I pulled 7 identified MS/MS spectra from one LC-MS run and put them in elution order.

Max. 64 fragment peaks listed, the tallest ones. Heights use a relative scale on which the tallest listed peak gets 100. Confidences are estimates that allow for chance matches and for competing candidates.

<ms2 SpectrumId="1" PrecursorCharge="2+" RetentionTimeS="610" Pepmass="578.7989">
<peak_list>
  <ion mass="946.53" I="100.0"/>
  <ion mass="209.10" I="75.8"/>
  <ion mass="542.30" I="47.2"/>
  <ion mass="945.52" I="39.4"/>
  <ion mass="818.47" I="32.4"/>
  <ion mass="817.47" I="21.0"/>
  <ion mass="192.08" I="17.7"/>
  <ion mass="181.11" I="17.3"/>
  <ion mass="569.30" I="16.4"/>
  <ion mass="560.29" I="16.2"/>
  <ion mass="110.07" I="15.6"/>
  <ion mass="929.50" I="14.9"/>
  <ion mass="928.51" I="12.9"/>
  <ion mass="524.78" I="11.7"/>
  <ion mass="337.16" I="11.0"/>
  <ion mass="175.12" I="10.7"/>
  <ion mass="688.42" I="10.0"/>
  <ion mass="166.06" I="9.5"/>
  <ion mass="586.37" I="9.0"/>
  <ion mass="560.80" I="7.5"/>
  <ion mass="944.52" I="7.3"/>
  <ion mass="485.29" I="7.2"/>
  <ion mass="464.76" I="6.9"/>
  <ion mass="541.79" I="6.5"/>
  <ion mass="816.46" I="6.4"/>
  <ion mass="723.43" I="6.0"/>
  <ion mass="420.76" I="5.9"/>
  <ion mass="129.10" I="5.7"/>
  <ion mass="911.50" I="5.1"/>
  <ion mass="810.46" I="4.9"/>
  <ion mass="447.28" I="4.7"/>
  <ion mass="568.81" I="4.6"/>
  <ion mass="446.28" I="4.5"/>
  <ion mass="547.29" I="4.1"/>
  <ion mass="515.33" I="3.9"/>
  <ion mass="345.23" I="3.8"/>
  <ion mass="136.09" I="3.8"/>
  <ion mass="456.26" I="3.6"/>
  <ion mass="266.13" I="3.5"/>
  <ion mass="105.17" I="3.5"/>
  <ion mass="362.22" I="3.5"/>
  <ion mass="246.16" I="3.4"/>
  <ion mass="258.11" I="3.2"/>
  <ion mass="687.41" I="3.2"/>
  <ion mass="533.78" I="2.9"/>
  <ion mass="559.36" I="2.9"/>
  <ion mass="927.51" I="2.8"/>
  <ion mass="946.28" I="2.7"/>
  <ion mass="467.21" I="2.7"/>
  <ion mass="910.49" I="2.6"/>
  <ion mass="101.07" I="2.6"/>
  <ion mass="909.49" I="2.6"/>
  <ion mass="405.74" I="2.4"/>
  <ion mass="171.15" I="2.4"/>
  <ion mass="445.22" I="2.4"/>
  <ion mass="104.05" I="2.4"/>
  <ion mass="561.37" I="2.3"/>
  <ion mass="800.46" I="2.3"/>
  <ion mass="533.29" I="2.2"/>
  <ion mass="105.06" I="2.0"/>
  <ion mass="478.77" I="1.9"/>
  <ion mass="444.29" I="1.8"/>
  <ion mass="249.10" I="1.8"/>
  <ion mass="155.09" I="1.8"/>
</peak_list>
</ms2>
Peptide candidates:
- GGMTSHAAVVAR: very likely
Modified residues: none | Elemental formula: C47H81N17O15S | Backbone bonds with an ion: 9 of 11 | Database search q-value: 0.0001
Explained peaks:
- immonium M, 104.05
- immonium H, 110.07
- y1, 175.12
- y2, 246.16
- y3, 345.23
- y7++, 362.22
- y8++, 405.74
- y4, 444.29
- y9++, 456.26
- y5, 515.33
- y6, 586.37
- y7, 723.43
- y8, 810.46
- y9, 911.50

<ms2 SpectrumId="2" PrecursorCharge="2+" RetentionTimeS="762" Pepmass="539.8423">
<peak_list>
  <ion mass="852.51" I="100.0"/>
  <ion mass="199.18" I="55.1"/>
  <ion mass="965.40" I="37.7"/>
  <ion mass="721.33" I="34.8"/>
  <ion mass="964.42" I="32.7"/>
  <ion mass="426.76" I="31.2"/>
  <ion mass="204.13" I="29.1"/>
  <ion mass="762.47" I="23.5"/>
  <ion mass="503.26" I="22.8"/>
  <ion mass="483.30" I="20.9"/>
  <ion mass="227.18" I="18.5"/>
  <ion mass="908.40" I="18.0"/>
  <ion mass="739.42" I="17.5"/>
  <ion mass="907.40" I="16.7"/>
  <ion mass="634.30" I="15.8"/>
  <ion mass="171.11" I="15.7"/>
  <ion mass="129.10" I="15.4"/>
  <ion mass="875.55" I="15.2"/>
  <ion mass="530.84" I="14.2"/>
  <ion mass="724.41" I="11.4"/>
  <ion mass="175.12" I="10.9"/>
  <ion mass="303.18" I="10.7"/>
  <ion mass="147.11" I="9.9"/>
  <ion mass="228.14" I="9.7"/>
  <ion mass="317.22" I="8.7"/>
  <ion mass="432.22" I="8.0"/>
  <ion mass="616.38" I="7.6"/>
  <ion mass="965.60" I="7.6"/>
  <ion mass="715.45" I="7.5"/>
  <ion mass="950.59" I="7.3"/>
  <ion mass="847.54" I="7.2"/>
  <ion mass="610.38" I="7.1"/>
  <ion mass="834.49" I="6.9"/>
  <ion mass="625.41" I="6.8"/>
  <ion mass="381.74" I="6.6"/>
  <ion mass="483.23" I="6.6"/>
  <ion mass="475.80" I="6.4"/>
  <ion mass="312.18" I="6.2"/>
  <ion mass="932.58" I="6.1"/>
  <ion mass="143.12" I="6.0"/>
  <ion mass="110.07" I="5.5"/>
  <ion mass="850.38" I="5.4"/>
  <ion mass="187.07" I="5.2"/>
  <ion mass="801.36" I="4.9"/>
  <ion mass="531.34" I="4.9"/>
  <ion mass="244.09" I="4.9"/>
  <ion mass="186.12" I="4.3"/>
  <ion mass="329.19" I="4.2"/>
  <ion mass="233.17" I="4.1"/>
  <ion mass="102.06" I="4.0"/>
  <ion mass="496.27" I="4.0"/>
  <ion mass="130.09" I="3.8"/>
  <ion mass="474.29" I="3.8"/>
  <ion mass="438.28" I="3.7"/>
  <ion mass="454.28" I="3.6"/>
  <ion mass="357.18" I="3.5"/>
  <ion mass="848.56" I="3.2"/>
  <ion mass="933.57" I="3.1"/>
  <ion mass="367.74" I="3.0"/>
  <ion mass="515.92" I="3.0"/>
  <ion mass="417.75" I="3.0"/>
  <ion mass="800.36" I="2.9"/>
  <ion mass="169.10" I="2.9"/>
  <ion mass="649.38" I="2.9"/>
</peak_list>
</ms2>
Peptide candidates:
- IILERHIGK: near certain
Modified residues: none | Elemental formula: C49H87N15O12 | Backbone bonds with an ion: 8 of 8 | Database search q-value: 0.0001
Explained peaks:
- immonium E, 102.06
- immonium H, 110.07
- y1-H2O, 129.10
- y1-NH3, 130.09
- internal IG-CO, 143.12
- y1, 147.11
- internal IG, 171.11
- y2-H2O, 186.12
- a2, 199.18
- y2, 204.13
- b2, 227.18
- y3, 317.22
- b6++, 381.74
- y7-H2O++, 417.75
- y7++, 426.76
- b7++, 438.28
- y4, 454.28
- y8-H2O++, 474.29
- y8++, 483.30
- precursor-H2O++, 530.84
- precursor-NH3++, 531.34
- y5, 610.38
- b5, 625.41
- y6, 739.42
- b6, 762.47
- y7-H2O, 834.49
- y7, 852.51
- b7, 875.55
- b8, 932.58
- y8, 965.60

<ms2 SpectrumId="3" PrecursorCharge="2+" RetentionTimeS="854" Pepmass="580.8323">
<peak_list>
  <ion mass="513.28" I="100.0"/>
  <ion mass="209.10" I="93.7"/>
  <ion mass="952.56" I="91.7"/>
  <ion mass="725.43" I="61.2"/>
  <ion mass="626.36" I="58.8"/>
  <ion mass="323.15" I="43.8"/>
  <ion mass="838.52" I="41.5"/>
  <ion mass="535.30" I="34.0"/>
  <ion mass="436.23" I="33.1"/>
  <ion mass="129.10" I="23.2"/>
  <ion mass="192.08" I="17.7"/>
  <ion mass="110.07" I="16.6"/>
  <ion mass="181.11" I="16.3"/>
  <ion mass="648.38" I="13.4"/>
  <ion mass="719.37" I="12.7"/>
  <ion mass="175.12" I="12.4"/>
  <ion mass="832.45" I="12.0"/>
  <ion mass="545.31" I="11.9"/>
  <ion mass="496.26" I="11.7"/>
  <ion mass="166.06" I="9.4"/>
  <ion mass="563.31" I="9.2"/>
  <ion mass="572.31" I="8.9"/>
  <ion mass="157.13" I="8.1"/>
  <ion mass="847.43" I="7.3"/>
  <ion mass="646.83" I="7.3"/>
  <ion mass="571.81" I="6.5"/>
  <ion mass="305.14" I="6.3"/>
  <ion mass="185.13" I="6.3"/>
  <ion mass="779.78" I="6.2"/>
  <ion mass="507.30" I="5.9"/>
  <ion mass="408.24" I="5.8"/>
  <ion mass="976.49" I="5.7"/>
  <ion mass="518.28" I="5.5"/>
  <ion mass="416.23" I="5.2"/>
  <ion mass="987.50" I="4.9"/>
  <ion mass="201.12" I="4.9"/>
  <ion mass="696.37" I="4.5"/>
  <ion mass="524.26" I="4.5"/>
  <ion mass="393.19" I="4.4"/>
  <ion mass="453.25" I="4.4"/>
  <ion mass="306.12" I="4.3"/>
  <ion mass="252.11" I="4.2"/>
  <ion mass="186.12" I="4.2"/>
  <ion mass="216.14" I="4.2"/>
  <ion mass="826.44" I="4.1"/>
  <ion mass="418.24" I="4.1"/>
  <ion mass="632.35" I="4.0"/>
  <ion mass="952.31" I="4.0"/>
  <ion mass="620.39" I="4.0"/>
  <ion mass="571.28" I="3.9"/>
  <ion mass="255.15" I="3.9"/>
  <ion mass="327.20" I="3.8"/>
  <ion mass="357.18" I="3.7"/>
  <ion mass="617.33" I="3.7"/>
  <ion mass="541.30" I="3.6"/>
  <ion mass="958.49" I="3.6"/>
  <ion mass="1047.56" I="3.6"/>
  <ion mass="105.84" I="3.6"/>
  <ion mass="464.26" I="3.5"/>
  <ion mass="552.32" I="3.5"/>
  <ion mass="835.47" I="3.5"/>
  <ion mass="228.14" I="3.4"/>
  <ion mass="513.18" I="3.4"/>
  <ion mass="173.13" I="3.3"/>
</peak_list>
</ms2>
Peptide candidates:
- AHNLVIPPSGR: near certain
Modified residues: none | Elemental formula: C51H85N17O14 | Backbone bonds with an ion: 8 of 10 | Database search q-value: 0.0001
Explained peaks:
- immonium H, 110.07
- y1, 175.12
- a2, 181.11
- b2, 209.10
- internal NL, 228.14
- internal HN, 252.11
- b3-H2O, 305.14
- b3-NH3, 306.12
- b3, 323.15
- internal NLV, 327.20
- a4, 408.24
- y4, 416.23
- b4, 436.23
- internal HNLV, 464.26
- y5-NH3, 496.26
- a5, 507.30
- y5, 513.28
- b5-NH3, 518.28
- b5, 535.30
- y10++, 545.31
- a6, 620.39
- y6, 626.36
- b6, 648.38
- y7, 725.43
- y8, 838.52
- y9, 952.56

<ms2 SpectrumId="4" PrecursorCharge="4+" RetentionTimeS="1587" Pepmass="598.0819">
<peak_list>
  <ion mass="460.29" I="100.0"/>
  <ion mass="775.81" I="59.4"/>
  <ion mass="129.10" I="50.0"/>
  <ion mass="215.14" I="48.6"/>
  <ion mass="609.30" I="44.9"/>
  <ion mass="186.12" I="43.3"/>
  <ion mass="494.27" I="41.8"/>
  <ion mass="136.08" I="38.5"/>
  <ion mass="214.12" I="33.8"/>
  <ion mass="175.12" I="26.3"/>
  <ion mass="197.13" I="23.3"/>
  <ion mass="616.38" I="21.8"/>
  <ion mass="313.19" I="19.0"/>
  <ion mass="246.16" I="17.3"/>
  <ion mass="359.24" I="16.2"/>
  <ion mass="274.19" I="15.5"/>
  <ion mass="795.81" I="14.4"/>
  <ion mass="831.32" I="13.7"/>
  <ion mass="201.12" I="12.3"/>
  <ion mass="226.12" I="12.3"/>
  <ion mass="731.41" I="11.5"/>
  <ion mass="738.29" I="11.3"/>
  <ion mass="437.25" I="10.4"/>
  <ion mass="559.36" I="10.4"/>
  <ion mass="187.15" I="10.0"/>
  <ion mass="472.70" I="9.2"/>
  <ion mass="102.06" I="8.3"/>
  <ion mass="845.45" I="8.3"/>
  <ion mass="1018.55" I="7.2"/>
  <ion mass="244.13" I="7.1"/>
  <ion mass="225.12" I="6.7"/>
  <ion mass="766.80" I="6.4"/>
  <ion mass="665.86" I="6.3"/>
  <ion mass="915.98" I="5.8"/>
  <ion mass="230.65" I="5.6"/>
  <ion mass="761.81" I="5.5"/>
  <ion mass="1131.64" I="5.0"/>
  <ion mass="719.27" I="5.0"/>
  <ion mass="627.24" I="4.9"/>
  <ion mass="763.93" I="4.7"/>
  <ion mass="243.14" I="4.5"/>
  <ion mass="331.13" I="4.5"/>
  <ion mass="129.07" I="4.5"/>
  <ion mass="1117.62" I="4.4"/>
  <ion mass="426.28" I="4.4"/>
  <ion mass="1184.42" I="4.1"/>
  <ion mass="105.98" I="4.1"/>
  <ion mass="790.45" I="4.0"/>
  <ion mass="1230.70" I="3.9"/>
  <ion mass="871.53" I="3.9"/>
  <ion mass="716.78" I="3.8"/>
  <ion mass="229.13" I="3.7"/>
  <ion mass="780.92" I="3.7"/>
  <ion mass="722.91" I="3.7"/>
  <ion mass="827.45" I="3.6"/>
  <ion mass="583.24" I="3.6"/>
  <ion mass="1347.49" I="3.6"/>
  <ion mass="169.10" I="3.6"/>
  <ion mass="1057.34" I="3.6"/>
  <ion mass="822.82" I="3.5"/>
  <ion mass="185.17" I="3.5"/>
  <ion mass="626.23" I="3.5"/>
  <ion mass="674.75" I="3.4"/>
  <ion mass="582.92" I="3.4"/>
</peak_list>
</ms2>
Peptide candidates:
- NVVLEKKFGSPMITNDGVTIAR: near certain
Modified residues: none | Elemental formula: C105H177N29O32S | Backbone bonds with an ion: 12 of 21 | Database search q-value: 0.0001
Explained peaks:
- immonium E, 102.06
- y1, 175.12
- a2, 186.12
- b2, 214.12
- y2-NH3, 229.13
- y4++, 230.65
- y2, 246.16
- b3, 313.19
- internal TND, 331.13
- y3, 359.24
- b4, 426.28
- y4, 460.29
- y5, 559.36
- y6, 616.38
- b12++, 665.86
- y7, 731.41
- b14-H2O++, 763.93
- y8-H2O, 827.45
- y8, 845.45
- b17++, 915.98

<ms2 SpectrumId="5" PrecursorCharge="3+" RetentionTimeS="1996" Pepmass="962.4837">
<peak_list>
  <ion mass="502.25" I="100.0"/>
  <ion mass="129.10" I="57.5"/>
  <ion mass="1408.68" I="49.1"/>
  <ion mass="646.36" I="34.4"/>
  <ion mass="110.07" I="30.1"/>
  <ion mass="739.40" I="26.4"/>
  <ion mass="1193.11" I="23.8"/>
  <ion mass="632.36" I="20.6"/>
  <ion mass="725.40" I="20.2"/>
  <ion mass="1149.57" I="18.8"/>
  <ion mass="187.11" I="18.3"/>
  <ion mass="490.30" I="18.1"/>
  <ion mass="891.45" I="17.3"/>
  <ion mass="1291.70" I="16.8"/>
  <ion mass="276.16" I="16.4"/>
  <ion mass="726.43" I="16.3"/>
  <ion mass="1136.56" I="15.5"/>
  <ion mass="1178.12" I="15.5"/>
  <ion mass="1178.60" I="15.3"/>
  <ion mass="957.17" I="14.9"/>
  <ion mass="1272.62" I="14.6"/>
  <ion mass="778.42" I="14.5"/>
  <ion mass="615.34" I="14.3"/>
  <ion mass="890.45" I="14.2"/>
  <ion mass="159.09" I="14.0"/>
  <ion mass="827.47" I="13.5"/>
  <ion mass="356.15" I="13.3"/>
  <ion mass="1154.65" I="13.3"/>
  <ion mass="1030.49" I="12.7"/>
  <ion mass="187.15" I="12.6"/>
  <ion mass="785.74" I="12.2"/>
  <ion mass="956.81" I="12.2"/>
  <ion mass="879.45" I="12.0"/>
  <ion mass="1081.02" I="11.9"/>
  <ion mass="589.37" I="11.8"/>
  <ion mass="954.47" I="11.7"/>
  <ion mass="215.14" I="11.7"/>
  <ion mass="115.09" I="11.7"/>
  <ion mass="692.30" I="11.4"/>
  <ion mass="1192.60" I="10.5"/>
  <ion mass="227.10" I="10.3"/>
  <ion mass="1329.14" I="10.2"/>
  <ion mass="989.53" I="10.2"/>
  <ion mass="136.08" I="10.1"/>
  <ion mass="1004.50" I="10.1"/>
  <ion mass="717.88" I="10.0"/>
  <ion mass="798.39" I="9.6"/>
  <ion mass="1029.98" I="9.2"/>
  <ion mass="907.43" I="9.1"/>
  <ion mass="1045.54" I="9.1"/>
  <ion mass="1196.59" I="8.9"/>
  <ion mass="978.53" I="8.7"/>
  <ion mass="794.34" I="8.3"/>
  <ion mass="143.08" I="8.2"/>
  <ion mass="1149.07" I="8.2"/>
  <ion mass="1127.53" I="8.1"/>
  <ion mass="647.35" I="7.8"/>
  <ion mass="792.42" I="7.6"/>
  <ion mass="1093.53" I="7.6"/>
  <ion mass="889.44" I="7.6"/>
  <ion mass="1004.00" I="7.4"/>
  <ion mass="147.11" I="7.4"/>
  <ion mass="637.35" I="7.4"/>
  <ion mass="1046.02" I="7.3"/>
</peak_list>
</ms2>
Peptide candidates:
- TLKFVHTPMVHWPDSMVTYIPEEK: near certain
Modified residues: none | Elemental formula: C134H201N31O36S2 | Backbone bonds with an ion: 15 of 23 | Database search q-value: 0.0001
Explained peaks:
- immonium H, 110.07
- y1-H2O, 129.10
- immonium Y, 136.08
- y1, 147.11
- immonium W, 159.09
- a2, 187.15
- b2, 215.14
- internal PE, 227.10
- y2, 276.16
- internal PEE, 356.15
- b4, 490.30
- y4, 502.25
- b5, 589.37
- y5, 615.34
- b11-H2O++, 637.35
- b11++, 646.36
- b6, 726.43
- b12++, 739.40
- b7, 827.47
- y7, 879.45
- y15-NH3++, 907.43
- b16++, 954.47
- precursor-NH3+++, 956.81
- y8, 978.53
- b17++, 1004.00
- b17++ isotope, 1004.50
- y17++, 1029.98
- y17++ isotope, 1030.49
- b18-H2O++, 1045.54
- b18-NH3++, 1046.02
- b19-NH3++, 1127.53
- b10, 1154.65
- y10-H2O, 1178.60
- b20++, 1192.60
- y10, 1196.59
- b11, 1291.70
- y12, 1408.68

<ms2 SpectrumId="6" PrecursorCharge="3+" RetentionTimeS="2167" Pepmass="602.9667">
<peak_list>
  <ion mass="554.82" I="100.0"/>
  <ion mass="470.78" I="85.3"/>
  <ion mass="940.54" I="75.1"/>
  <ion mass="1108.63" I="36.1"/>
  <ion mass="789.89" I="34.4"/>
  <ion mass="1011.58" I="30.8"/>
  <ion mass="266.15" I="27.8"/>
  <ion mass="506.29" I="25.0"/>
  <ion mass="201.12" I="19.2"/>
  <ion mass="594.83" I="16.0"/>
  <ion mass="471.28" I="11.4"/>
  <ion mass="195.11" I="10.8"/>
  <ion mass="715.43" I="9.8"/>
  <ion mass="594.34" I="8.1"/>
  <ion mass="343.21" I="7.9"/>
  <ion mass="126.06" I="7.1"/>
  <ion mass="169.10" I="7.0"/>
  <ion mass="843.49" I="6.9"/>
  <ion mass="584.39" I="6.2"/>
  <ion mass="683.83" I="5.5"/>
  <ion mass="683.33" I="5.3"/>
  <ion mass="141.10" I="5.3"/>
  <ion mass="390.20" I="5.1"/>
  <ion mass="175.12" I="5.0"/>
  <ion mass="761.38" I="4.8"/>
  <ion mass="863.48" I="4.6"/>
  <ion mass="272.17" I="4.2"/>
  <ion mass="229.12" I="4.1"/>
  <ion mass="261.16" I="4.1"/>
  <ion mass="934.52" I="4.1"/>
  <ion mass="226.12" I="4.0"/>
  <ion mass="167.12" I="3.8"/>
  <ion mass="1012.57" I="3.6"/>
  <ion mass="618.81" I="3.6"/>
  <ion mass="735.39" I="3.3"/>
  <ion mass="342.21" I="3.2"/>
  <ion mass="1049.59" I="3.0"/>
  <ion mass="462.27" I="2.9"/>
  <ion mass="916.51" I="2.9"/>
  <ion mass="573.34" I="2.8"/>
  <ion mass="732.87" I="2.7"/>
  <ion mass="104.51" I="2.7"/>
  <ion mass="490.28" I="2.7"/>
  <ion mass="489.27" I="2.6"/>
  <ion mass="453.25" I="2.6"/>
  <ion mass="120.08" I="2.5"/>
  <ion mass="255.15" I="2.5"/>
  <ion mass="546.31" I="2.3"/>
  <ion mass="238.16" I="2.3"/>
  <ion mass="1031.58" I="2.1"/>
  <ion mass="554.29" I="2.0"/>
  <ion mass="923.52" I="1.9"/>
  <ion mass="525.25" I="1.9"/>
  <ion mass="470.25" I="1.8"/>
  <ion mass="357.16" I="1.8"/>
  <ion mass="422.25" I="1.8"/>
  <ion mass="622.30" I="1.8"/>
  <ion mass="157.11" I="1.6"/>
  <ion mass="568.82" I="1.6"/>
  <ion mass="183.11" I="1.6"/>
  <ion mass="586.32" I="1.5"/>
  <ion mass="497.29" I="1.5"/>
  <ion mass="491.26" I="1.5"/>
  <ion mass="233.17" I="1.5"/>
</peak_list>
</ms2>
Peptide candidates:
- DLGGVEEAYQEVWRR: very likely
Modified residues: none | Elemental formula: C79H119N23O26 | Backbone bonds with an ion: 7 of 14 | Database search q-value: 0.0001 | From protein: Phosphoribosylaminoimidazole-succinocarboxamide synthase (purC, A0A1M6IVI9)
Explained peaks:
- y1-H2O, 157.11
- y1, 175.12
- a2, 201.12
- b2, 229.12
- y8++, 554.29
- y9++, 618.81
- y10++, 683.33
- y10++ isotope, 683.83
- y11++, 732.87
- y12++, 761.38
- y13++, 789.89

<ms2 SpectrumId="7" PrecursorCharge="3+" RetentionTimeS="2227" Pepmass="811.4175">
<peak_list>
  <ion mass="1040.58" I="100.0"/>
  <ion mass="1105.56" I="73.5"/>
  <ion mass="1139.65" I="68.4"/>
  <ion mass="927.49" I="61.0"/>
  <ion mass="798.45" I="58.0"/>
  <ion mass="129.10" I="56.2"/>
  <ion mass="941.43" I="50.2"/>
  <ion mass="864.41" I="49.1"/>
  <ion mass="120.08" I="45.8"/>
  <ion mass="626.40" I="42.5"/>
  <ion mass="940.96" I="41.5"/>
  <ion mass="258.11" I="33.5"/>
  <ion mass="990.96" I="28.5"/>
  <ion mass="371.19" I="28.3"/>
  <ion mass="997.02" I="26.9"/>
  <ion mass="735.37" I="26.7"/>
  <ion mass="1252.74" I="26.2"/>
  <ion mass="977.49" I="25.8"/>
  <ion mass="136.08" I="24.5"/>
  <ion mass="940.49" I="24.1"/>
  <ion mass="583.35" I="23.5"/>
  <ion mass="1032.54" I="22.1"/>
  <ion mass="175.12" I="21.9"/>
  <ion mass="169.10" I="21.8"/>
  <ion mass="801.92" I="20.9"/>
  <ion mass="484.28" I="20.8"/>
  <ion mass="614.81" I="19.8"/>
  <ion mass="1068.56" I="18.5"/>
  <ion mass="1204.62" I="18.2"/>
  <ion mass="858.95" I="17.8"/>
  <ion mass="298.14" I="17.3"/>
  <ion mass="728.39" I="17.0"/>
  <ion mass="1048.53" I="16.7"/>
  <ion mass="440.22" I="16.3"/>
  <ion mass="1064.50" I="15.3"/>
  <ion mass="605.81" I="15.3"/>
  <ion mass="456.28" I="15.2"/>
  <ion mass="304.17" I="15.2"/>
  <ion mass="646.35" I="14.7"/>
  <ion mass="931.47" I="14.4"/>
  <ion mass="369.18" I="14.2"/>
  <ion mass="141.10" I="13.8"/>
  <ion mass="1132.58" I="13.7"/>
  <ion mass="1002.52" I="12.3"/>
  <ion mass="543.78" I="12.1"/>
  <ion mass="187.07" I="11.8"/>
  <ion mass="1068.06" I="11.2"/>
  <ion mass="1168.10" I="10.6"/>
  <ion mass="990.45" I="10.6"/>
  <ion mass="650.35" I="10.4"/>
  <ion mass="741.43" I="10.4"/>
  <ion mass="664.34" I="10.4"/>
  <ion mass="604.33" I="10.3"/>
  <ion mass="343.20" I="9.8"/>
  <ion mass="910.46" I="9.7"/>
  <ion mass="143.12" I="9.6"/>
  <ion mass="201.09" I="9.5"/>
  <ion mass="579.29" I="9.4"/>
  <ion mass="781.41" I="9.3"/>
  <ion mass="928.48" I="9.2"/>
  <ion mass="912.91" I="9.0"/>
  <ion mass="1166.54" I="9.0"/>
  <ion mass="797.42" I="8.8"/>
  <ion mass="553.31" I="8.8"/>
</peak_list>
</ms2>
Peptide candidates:
- AGTKAGNKGWDAAVGAIEMANLMR: very likely
Modified residues: none | Elemental formula: C103H170N32O32S2 | Backbone bonds with an ion: 11 of 23 | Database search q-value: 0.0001 | From protein: 6,7-dimethyl-8-ribityllumazine synthase (ribH, A0A1M6KFX8)
Explained peaks:
- y1, 175.12
- internal DAA, 258.11
- internal GAIE, 371.19
- b11++, 543.78
- b12++, 579.29
- y5, 604.33
- b13-H2O++, 605.81
- b13++, 614.81
- b14++, 664.34
- b8, 728.39
- y6, 735.37
- y7, 864.41
- y8, 977.49
- y9, 1048.53
- y10, 1105.56
- y11, 1204.62

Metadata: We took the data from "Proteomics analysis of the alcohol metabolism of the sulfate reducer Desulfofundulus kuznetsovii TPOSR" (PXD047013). The biological material was derived from Desulfofundulus sp. TPOSR. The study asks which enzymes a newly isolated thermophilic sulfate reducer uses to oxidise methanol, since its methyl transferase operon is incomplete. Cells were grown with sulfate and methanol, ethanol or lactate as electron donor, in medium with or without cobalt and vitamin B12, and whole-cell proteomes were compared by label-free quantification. Sample details: strain: TPOSR (DSM 110707); genome: GCF_011393055.1; material: cells; treatment: lactate (20 mM) as electron donor; time: mid-exponential phase. Digested with trypsin. Which instrument and fragmentation? Orbitrap Exploris 480 and HCD.